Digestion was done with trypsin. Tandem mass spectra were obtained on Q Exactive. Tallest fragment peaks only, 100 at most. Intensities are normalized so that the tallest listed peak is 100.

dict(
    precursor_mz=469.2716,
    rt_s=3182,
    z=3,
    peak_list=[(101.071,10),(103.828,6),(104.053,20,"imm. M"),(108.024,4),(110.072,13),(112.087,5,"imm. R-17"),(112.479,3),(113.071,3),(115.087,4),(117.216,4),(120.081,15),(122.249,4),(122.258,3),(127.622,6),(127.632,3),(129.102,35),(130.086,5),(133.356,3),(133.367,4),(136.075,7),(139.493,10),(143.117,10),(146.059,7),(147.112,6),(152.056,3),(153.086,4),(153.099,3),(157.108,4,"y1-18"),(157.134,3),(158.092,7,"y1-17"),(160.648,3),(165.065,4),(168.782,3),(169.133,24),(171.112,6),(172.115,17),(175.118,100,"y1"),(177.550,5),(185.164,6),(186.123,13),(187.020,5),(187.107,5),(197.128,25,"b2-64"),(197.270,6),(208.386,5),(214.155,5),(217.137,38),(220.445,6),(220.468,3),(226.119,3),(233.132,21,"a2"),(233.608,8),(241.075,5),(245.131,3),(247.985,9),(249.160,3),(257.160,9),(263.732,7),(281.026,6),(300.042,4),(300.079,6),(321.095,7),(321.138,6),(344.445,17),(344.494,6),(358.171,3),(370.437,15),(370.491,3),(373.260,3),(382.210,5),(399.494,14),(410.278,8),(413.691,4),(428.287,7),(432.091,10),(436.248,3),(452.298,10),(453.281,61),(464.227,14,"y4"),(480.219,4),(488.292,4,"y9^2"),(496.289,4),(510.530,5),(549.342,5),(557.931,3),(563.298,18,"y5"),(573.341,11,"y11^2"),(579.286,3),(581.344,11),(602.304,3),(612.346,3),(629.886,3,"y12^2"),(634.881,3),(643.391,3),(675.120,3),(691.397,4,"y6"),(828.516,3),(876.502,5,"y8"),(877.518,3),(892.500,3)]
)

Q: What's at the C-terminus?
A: That is arginine (R).

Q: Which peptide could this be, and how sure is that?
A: M[Oxidation]IGLVGKKVGMTR
Chance of being right: 99%
Alternatives: none found

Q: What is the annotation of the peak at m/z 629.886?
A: m/z 629.886 is identified as y12^2, representing the last 12 residues (IGLVGKKVGMTR), charge 2+.

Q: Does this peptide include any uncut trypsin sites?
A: Yes: after K7 and K8 (2 in all).

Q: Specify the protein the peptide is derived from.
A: Large ribosomal subunit protein uL3 (rplC, P60440, Escherichia coli), residues 1 to 13.